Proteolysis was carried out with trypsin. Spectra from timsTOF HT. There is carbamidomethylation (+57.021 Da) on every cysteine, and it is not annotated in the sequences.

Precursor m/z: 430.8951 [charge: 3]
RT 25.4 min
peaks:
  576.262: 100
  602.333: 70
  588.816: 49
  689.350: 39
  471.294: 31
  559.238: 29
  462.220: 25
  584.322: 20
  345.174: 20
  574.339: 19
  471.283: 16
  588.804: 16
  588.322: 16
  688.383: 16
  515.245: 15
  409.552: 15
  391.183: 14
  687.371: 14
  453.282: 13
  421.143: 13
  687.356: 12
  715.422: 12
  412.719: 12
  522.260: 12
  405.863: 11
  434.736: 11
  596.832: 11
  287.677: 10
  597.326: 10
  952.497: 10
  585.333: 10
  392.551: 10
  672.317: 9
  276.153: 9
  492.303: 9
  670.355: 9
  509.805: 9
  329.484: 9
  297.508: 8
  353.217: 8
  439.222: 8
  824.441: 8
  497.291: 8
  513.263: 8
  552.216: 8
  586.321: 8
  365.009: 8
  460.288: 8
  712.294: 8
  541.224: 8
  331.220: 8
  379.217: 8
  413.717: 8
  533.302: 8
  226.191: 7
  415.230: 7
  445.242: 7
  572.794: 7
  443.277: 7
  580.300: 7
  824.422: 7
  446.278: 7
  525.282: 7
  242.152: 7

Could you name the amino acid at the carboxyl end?
K = lysine.

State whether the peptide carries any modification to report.
The answer is no.

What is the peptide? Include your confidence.
KQITMLNADEK (99%)

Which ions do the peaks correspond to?
242.152: int. QI
276.153: y2
345.174: y6^2
353.217: b3-17
391.183: y3
415.230: b7^2
453.282: b4-18
462.220: y4
471.294: b4
559.238: y5-17
572.794: b10^2
574.339: a5
576.262: y5
584.322: b5-18
602.333: b5
672.317: y6-17
689.350: y6
715.422: b6